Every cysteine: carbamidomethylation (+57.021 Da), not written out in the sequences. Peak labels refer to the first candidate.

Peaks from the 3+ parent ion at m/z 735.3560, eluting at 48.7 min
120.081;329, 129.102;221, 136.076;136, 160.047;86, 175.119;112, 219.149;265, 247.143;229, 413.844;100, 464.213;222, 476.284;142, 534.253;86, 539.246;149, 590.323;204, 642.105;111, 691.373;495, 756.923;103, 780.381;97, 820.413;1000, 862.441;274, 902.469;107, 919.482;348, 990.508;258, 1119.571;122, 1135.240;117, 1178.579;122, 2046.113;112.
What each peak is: 175.12 y1 +R; 476.28 y4 +SLT; 590.32 y5 +N; 691.37 y6 +T; 820.41 y7 +E; 919.48 y8 +V; 990.51 y9 +A; 1119.57 y10 +E; 247.14 b2 +VF; 539.25 b4 +YE; 780.38 b6 +LQ; 902.47 y8-NH3; 219.15 a2; 534.25 internal YELQ; 120.08 immonium F; 136.08 immonium Y
Plausible peptides:
* VFYELQM(ox)ASEAVETNSLTR - 0.99
Modifications: oxidation on M7
Elemental formula: C95H150N24O34S
Calculated monoisotopic mass: 2203.0467 Da
Mass error: -0.2 ppm
Explained intensity: 74%
Bond coverage: 11 of 18
Organism: Caenorhabditis elegans

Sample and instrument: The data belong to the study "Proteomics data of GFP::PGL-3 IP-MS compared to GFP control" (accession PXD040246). The sample under study is from Caenorhabditis elegans. The sample: material: embryos; treatment: heat stress (26 °C); extract: GFP-Trap immunoprecipitation. Proteolytic enzyme: trypsin. Mass spectrometer: Orbitrap Exploris 480. Fragmentation method: HCD.